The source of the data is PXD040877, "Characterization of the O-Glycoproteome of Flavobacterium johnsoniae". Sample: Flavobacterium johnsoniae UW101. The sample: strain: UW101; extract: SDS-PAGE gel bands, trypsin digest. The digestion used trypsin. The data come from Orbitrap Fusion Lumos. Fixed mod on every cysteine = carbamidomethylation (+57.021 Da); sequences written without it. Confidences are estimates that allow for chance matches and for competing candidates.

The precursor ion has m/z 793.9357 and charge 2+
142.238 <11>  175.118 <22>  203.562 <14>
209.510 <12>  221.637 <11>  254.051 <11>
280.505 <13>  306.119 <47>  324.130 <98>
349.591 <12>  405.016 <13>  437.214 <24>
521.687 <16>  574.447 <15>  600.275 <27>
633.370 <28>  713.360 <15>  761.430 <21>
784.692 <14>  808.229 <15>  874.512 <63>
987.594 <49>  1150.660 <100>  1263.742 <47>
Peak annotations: y1 at 175.118, b3-H2O at 306.119, b3 at 324.130, b4 at 437.214, b5 at 600.275, y5 at 633.370, b6 at 713.360, y6 at 761.430, y7 at 874.512, y8 at 987.594, y9 at 1150.660, y10 at 1263.742
Putative peptide: EGHLYILQTPLFR (confidence 99%)
Calculated mass: 1585.8617 Da
Precursor mass error: -3.0 ppm
Matched intensity: 77%
Cleavages seen: 7 of 12
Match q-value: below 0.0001
Protein: DNA topoisomerase (ATP-hydrolyzing) (Fjoh_2473, A5FH12)
Location: 513-525
Order not shown by the fragments: E1-H3, T9-F12